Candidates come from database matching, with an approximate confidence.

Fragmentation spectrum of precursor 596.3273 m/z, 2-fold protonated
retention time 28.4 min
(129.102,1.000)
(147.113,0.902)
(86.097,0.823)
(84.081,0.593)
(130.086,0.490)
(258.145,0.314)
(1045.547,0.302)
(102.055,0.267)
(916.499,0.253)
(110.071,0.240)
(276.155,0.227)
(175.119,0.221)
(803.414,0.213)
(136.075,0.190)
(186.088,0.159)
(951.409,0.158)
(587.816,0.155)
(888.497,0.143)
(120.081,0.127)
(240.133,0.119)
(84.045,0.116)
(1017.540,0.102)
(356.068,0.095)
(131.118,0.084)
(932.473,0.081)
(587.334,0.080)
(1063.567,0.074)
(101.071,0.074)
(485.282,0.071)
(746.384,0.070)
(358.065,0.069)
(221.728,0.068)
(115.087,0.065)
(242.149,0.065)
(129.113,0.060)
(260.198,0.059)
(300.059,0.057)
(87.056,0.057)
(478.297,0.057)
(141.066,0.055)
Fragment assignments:
| m/z | ion |
|---|---|
| 147.11 | y1 |
| 276.16 | y2 |
| 186.09 | b2 |
| 746.38 | b6 |
| 803.41 | b7 |
| 916.50 | b8 |
| 1045.55 | b9 |
| 129.10 | y1-H2O |
| 130.09 | y1-NH3 |
| 258.15 | y2-H2O |
| 587.82 | prec-NH3^2 |
| 84.05 | immonium E-H2O |
| 84.08 | immonium K-NH3 |
| 86.10 | immonium L/I |
| 87.06 | immonium N |
| 101.07 | immonium Q |
| 102.06 | immonium E |
| 129.11 | immonium R |
| 136.08 | immonium Y |
Ranked matches:
  ANLRQYGLEK: 0.99
Modified residues: none
Formula: C52H86N16O16
Monoisotopic mass: 1190.6408 Da
Cleavages seen: 5 of 9
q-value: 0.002
From protein: tRNA (guanine(10)-N(2))-methyltransferase TRMT11 (TRMT11, Q7Z4G4)
Organism: Homo sapiens
Observed mass: 1190.640 Da
Stretches of unproven order: A1-N2, L3-Y6

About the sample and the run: The biological source of the sample is Homo sapiens. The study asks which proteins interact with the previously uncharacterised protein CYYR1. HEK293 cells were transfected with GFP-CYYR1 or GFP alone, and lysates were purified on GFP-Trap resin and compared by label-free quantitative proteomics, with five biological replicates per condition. Sample conditions: strain: HEK293; material: cell lysate; extract: GFP-Trap affinity pull-down. For digestion, trypsin was used. Instrument = Q Exactive HF-X; fragmentation = HCD.